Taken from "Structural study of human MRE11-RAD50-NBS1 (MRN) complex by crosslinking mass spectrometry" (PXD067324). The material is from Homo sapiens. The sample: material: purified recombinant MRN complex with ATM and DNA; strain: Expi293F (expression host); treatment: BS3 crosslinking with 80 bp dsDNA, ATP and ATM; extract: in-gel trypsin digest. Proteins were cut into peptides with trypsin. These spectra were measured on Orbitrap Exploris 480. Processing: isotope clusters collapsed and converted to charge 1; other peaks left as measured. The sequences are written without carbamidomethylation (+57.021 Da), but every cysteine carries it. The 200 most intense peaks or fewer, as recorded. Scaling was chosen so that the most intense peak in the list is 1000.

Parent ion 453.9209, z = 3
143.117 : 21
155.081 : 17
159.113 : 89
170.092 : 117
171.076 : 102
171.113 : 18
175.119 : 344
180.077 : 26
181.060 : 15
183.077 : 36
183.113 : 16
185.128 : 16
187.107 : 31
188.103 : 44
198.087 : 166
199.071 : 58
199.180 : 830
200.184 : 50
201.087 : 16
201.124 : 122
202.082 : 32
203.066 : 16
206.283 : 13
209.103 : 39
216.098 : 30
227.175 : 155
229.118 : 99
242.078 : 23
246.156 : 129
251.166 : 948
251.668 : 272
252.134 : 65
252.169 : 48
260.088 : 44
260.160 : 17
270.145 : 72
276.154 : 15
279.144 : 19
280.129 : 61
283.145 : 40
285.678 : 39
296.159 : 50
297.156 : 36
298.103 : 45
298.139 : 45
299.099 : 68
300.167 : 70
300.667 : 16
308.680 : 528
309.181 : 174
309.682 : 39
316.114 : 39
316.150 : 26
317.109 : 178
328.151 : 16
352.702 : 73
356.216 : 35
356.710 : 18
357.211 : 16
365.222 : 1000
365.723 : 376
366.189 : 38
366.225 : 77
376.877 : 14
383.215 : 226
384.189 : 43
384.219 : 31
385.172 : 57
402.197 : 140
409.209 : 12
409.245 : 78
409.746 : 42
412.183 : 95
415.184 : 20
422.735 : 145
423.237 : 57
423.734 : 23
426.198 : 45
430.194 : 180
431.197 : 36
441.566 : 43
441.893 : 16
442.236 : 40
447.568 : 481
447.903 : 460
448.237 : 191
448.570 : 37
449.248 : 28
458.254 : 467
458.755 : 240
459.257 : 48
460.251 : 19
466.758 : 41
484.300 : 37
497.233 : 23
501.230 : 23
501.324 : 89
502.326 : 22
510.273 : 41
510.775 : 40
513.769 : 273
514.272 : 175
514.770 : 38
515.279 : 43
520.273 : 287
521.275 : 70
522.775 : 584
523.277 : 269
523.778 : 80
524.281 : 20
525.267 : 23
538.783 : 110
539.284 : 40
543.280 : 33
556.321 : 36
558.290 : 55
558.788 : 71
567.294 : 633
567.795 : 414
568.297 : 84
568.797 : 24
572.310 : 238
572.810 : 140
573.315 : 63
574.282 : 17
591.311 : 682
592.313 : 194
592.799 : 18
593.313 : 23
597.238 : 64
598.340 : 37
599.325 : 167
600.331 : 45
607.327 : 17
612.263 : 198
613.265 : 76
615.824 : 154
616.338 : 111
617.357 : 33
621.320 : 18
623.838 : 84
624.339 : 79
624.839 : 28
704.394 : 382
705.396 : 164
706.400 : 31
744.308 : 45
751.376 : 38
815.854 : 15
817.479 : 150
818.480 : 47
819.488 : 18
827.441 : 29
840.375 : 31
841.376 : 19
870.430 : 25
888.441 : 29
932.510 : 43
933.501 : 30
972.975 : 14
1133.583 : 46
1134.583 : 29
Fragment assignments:
ion	m/z
y(1)	175.119
y(2)	246.156
y(3)	383.215
y(4)	520.273
y(5)	591.311
y(5) 2+	296.159
y(6)	704.394
y(6) 2+	352.702
y(7)	817.479
y(7) 2+	409.245
y(8)	932.510
y(8) 2+	466.758
y(9) 2+	510.273
y(10) 2+	538.783
y(11)	1133.583
y(11) 2+	567.294
y(12) 2+	623.838
b(2)	227.175
b(6)	543.280
y(3)-NH3	366.189
y(5)-NH3	574.282
y(11)-H2O 2+	558.290
b(6)-H2O	525.267
a(2)	199.180
a(6)	515.279
int. GGS	202.082
int. GSD-H2O	242.078
int. GSD	260.088
int. SDL-H2O	298.139
int. SDL	316.150
int. GGSD	317.109
a(2) isotope	200.184
y(3) isotope	384.219
y(7) 2+ isotope	409.746
y(9) 2+ isotope	510.775
y(4) isotope	521.275
y(10) 2+ isotope	539.284
y(11)-H2O 2+ isotope	558.788
y(11) 2+ isotope	567.795
y(11) 2+ 2nd isotope	568.297
y(11) 2+ 3rd isotope	568.797
y(5) isotope	592.313
y(5) 2nd isotope	593.313
y(12) 2+ isotope	624.339
y(12) 2+ 2nd isotope	624.839
y(6) isotope	705.396
y(6) 2nd isotope	706.400
y(7) isotope	818.480
y(7) 2nd isotope	819.488
y(11) isotope	1134.583
Match: IIGGSDLIAHHAR
Confidence: secure, 99%
Molecular formula: C59H98N20O17
Precursor error: -0.7 ppm
Bonds covered: 12 of 12
Protein: Nibrin (NBN, O60934)
Protein positions: 702-714
Organism: Homo sapiens
Termini: one end was not made by the enzyme